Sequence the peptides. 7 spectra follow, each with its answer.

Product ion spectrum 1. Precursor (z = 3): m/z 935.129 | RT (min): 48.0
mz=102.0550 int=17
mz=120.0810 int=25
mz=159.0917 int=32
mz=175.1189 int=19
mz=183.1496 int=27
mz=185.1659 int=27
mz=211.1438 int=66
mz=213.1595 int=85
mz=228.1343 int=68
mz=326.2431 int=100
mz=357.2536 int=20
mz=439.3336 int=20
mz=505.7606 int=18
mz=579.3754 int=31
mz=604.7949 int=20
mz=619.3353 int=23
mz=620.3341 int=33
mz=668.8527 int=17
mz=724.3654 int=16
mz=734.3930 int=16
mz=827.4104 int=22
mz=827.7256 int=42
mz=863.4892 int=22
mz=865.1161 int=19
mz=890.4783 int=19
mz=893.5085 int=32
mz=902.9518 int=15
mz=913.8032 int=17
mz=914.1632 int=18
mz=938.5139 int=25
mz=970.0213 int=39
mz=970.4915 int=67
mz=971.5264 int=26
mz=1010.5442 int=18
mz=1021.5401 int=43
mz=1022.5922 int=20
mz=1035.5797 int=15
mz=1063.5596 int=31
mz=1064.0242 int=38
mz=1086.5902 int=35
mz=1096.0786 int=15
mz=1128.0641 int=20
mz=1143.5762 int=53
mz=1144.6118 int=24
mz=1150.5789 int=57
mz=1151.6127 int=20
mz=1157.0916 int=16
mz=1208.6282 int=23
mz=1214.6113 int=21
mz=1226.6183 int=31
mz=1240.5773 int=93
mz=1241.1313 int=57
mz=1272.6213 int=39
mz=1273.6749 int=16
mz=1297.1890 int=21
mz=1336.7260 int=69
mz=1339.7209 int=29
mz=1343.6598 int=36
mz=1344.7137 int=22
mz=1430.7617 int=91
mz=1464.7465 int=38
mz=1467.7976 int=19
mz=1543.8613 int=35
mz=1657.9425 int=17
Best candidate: LPLPQEAGGM(+15.99)SELQWEQAQDYLKR
Match confidence: fairly high
Peaks accounted for: immonium E 102.0550, immonium W 159.0917, y1 175.1189, a2 183.1496, b2 211.1438, y8 1021.5401, y9 1150.5789, y21^2 1240.5773

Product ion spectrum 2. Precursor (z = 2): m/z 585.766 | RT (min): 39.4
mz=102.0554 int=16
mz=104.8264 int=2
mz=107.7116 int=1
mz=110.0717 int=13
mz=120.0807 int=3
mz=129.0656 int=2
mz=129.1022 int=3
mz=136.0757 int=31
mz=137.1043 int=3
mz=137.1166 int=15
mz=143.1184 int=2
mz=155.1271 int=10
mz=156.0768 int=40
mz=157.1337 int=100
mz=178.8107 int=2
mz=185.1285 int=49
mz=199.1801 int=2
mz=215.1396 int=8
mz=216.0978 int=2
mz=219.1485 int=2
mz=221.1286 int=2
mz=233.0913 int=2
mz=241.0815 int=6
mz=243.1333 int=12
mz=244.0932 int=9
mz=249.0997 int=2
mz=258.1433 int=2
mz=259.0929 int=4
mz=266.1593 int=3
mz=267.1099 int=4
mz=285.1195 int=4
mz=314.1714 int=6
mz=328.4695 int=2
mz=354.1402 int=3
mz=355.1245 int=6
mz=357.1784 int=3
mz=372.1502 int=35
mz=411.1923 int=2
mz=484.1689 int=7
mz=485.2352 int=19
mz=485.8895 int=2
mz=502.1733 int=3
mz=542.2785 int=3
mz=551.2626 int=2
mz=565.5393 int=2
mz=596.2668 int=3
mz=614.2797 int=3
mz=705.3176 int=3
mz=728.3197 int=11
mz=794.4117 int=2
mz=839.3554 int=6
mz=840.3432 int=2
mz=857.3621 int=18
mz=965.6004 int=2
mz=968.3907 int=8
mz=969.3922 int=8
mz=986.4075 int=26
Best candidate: ALEENEISEH
Match confidence: high
Peaks accounted for: immonium E 102.0554, immonium H 110.0717, y1 156.0768, a2 157.1337, b2 185.1285, int(LE-28) 215.1396, int(EN-28) 216.0978, int(EE-18) 241.0815, int(LE) 243.1333, int(EN) 244.0932, int(EE) 259.0929, y2-18 267.1099, y2 285.1195, b3 314.1714, y3-18 354.1402, int(NEI) 357.1784, y3 372.1502, y4 485.2352, y5-18 596.2668, y5 614.2797, y6 728.3197, y7-18 839.3554, y7-17 840.3432, y7 857.3621, y8-18 968.3907, y8-18 M+1 969.3922, y8 986.4075

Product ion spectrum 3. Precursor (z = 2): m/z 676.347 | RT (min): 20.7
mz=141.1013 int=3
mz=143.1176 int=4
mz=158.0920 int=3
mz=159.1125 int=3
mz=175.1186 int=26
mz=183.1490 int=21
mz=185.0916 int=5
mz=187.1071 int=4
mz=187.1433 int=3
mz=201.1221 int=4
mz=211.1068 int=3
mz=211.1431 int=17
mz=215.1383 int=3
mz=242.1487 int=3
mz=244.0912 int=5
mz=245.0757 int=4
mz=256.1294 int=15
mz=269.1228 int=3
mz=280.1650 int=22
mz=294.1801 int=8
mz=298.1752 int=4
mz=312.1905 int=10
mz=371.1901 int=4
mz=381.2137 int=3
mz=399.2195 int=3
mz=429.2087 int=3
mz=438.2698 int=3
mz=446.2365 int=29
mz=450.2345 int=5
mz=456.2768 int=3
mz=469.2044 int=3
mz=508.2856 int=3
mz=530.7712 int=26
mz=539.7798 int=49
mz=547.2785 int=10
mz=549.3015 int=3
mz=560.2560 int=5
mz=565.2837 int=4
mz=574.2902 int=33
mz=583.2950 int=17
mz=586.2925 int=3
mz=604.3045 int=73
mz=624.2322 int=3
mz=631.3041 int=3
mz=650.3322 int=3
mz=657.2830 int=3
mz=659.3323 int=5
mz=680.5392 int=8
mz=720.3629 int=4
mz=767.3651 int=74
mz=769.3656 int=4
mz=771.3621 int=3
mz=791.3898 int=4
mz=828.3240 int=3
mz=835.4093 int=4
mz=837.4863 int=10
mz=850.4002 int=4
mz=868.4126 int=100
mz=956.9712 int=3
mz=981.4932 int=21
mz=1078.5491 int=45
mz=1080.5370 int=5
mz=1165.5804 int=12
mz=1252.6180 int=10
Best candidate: VSSPLTYGTPSSR
Match confidence: high
Peaks accounted for: y1-17 158.0920, a2 159.1125, y1 175.1186, int(PL-28) 183.1490, int(SP) 185.0916, b2 187.1071, int(LT-28) 187.1433, int(PL) 211.1431, int(LT) 215.1383, b3-18 256.1294, int(SPL-18) 280.1650, int(PLT-18) 294.1801, int(SPL) 298.1752, int(PLT) 312.1905, b4 371.1901, int(SPLT) 399.2195, y4-17 429.2087, y4 446.2365, y10-18^2 530.7712, y10^2 539.7798, y5 547.2785, y11-18^2 574.2902, y11^2 583.2950, y6-18 586.2925, y6 604.3045, y7 767.3651, y8-18 850.4002, y8 868.4126, y9 981.4932, y10 1078.5491, y11 1165.5804, y12 1252.6180

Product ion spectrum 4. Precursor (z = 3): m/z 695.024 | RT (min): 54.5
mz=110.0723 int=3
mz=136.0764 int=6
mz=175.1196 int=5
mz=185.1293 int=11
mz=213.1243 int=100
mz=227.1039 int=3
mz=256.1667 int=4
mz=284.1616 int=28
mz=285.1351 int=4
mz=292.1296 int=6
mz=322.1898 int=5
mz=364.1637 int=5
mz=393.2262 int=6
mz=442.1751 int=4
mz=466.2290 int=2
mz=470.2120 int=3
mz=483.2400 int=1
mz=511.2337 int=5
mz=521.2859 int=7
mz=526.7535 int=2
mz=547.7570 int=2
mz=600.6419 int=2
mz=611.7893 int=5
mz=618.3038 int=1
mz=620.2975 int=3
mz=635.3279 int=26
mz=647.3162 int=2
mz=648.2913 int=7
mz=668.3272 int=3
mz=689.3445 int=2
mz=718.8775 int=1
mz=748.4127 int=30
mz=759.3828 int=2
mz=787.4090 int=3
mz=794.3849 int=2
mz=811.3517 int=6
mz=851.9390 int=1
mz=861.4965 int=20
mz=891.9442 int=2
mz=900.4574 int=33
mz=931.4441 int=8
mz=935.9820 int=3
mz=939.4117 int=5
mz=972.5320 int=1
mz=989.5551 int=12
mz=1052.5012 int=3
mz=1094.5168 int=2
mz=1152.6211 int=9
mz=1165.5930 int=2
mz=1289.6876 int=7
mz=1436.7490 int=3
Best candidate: (+42.01)-GLAPEHFHYQILNQAFR
Match confidence: high
Peaks accounted for: immonium H 110.0723, immonium Y 136.0764, y1 175.1196, a2 185.1293, b2 213.1243, int(PE) 227.1039, a3 256.1667, b3 284.1616, int(HF) 285.1351, int(YQ) 292.1296, y2 322.1898, int(PEH) 364.1637, y3 393.2262, b8^2 466.2290, int(PEHF) 511.2337, y4 521.2859, b9^2 547.7570, y14^3 600.6419, b10^2 611.7893, y5-17 618.3038, y5 635.3279, b6 647.3162, int(PEHFH) 648.2913, b11^2 668.3272, precursor-17^3 689.3445, y11^2 718.8775, y6 748.4127, y12^2 787.4090, b7 794.3849, int(PEHFHY) 811.3517, y7 861.4965, y14-17^2 891.9442, y14^2 900.4574, b8 931.4441, y15^2 935.9820, y8-17 972.5320, y8 989.5551, b9 1094.5168, y9 1152.6211, y10 1289.6876, y11 1436.7490

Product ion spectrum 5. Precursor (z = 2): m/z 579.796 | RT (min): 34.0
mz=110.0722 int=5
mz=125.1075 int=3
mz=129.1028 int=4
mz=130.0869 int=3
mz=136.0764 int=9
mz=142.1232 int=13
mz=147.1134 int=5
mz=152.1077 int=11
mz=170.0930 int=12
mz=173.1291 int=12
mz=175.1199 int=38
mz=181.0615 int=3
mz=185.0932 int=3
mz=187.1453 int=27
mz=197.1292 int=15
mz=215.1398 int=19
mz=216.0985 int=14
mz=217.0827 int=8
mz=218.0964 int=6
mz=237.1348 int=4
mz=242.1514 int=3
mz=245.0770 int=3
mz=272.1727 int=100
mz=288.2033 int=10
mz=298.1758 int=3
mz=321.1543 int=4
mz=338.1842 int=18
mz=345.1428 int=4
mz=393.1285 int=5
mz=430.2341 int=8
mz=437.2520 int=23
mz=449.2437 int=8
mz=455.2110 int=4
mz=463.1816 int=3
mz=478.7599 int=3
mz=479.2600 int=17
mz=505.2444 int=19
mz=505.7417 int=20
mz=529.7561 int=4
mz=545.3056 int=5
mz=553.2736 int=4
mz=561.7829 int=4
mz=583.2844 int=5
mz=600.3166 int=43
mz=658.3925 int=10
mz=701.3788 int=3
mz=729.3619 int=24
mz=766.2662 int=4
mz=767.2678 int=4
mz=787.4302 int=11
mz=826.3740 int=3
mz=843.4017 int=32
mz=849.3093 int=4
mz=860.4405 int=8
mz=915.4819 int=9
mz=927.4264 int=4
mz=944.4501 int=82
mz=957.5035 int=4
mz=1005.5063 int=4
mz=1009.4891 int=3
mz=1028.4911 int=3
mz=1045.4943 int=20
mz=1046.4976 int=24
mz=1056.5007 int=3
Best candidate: LTTNEYVYR
Match confidence: high
Peaks accounted for: immonium Y 136.0764, y1 175.1199, a2 187.1453, b2-18 197.1292, b2 215.1398, int(TN) 216.0985, b3-18 298.1758, y2-17 321.1543, y2 338.1842, int(TNE) 345.1428, b4 430.2341, y3 437.2520, y4-17 583.2844, y4 600.3166, y5 729.3619, y6-17 826.3740, y6 843.4017, y7-17 927.4264, y7 944.4501, y8 1045.4943, y8 M+1 1046.4976

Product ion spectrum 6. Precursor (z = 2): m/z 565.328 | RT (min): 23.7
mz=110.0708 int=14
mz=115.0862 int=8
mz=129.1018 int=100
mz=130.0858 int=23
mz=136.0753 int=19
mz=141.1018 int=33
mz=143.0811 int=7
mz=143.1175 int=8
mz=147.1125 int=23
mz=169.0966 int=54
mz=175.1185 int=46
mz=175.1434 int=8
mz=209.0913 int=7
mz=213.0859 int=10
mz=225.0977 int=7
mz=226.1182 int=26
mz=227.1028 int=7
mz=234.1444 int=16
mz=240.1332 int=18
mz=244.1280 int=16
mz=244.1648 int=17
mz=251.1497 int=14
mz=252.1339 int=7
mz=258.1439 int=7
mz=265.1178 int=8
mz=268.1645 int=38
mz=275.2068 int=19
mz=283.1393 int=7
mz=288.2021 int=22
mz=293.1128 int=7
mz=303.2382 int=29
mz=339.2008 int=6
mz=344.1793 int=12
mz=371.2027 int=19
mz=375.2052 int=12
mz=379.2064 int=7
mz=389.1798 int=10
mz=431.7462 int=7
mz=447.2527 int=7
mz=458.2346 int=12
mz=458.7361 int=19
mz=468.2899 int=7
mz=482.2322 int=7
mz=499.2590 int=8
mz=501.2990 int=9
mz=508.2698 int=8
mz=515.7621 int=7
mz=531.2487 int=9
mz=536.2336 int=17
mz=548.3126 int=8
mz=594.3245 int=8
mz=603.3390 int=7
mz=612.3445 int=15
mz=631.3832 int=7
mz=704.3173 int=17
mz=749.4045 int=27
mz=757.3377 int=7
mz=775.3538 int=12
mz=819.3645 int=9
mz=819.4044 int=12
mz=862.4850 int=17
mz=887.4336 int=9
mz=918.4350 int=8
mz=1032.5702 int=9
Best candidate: PAVLHLQHSK
Match confidence: high
Peaks accounted for: immonium H 110.0708, y1-18 129.1018, y1-17 130.0858, a2 141.1018, y1 147.1125, b2 169.0966, y2 234.1444, b3 268.1645, y3 371.2027, y6^2 375.2052, int(HLQ) 379.2064, y7^2 431.7462, y4-17 482.2322, y4 499.2590, y5 612.3445, y6 749.4045, y7 862.4850

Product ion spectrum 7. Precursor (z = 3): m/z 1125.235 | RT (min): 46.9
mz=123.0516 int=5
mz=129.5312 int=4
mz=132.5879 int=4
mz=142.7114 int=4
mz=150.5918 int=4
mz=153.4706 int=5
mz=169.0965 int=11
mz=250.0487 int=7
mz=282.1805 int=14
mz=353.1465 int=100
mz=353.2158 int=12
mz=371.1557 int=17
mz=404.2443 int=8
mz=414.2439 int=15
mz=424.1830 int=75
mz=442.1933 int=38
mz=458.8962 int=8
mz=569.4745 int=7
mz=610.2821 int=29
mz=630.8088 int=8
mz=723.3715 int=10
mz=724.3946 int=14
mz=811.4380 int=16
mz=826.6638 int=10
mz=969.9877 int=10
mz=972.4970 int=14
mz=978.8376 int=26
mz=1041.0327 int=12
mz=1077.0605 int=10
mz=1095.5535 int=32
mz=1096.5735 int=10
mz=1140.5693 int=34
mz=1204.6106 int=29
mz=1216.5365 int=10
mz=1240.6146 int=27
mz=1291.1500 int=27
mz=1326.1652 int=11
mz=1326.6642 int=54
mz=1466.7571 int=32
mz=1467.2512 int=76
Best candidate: (-17.03)-QSATAPAIATAGAGAAAAGSGSNSQLLHFSPAAAPAAR
Match confidence: fairly high
Peaks accounted for: int(AP) 169.0965, int(PAI) 282.1805, b4-18 353.1465, int(APAI) 353.2158, b4 371.1557, y4 414.2439, b5-18 424.1830, b5 442.1933, b7 610.2821, b8 723.3715, y9 811.4380, y20^2 969.9877, y22^2 1041.0327, y11 1095.5535, y25^2 1140.5693, y27^2 1204.6106, y30^2 1326.1652, y33^2 1466.7571, y33^2 M+1 1467.2512

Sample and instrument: Material from Homo sapiens was analysed. Fragmentation | HCD.